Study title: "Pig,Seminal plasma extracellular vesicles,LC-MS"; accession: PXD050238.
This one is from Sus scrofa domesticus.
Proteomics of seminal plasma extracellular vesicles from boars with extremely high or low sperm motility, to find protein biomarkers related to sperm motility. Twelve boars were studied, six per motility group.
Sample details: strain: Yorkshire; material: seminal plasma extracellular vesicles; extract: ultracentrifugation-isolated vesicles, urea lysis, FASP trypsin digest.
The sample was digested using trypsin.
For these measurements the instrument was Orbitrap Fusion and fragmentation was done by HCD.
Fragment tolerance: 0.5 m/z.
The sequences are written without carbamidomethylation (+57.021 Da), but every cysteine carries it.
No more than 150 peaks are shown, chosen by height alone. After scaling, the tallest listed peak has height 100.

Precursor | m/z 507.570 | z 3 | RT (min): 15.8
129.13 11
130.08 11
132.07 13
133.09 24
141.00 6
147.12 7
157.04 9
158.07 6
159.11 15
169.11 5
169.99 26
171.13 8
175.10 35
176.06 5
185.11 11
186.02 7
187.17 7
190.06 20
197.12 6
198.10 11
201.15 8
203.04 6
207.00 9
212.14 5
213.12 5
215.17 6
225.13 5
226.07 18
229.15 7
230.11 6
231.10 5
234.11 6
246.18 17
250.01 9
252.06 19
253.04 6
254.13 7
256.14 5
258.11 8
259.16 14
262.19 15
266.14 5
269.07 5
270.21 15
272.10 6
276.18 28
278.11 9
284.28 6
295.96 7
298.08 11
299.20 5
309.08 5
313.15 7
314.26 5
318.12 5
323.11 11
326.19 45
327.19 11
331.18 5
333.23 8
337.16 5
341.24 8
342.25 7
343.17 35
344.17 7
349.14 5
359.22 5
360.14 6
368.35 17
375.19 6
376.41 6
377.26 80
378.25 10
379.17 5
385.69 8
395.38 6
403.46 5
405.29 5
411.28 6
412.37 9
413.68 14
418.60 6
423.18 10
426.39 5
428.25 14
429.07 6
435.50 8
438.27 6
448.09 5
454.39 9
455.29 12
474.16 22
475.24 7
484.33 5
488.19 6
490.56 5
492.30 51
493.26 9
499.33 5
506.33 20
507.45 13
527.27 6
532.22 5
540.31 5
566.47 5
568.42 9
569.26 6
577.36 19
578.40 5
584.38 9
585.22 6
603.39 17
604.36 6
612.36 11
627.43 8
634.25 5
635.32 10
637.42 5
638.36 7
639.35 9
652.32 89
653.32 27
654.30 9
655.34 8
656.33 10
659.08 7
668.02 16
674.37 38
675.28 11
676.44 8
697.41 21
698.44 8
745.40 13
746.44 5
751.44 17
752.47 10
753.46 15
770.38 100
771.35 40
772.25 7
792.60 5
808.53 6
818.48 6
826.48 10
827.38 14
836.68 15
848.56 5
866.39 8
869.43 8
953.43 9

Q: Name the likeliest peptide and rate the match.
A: WRPQSDVCDTTR
Probability correct: 99%

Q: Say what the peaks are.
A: immonium W at 159.11, y1 at 175.10, y2-NH3 at 259.16, y2 at 276.18, b2-NH3 at 326.19, b2 at 343.17, y3-H2O at 359.22, y3 at 377.26, y3 iso1 at 378.25, b6^2 at 385.69, b7^2 at 435.50, y4 at 492.30, y4 iso1 at 493.26, b4 at 568.42, y5-H2O at 634.25, y5-NH3 at 635.32, b5-NH3 at 638.36, y5 at 652.32, y5 iso1 at 653.32, y11^2 at 668.02, y6 at 751.44, y6 iso1 at 752.47, b6 at 770.38, b6 iso1 at 771.35, y7 at 866.39, b7 at 869.43, y8 at 953.43

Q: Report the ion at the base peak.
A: The ion observed at m/z 770.38 is b6. It represents the first 6 residues (WRPQSD), charge 1+.

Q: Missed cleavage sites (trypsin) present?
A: There are none.

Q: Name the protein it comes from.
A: Polyamine-transporting ATPase 13A3 (ATP13A3, A0A8D0LVQ0), residues 1093 to 1104.